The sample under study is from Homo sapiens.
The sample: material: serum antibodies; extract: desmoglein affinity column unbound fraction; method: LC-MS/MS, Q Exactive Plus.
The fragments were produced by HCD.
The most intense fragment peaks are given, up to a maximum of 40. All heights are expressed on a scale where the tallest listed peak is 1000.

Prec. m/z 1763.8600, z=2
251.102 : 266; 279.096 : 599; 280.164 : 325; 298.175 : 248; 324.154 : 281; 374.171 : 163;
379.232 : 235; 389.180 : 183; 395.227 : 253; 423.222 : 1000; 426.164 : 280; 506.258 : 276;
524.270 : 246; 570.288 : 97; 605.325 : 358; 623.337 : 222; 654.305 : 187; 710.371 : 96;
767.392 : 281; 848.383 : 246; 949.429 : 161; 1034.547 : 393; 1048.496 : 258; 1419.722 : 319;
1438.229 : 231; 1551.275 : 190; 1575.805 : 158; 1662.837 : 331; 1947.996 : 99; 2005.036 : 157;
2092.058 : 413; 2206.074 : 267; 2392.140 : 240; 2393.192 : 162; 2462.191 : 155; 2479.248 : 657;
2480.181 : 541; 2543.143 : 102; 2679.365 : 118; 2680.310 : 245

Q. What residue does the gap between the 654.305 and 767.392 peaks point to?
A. Difference 113.087, in line with leucine or isoleucine (L/I) (residue mass 113.084).

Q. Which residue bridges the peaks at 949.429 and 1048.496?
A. Here the gap is 99.067, a match for valine (V) with its residue mass of 99.068.

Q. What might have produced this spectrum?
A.
1. DYFPEPVTVSWNSGALTSGVHTFPAVLQSSGLY (0.99)

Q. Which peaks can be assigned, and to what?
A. y6 at 654.305 | y7 at 767.392 | y10 at 1034.547 | y13 at 1419.722 | y15 at 1575.805 | y16 at 1662.837 | y19 at 1947.996 | y20 at 2005.036 | y21 at 2092.058 | y28^2 at 1438.229 | y30^2 at 1551.275 | b2 at 279.096 | b3 at 426.164 | b7 at 848.383 | b8 at 949.429 | b9 at 1048.496 | y24-NH3 at 2462.191 | a2 at 251.102 | int(PVT-H2O) at 280.164 | int(PVT) at 298.175 | int(PEP) at 324.154 | int(FPE) at 374.171 | int(PEPV) at 423.222 | int(PEPVT) at 524.270 | int(PEPVTV) at 623.337

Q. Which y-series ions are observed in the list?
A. y6, y7, y10, y13, y15, y16, y19, y20, y21, y28 and y30.

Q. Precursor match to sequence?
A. Theory gives m/z 1763.8619; the error is then -1.1 ppm.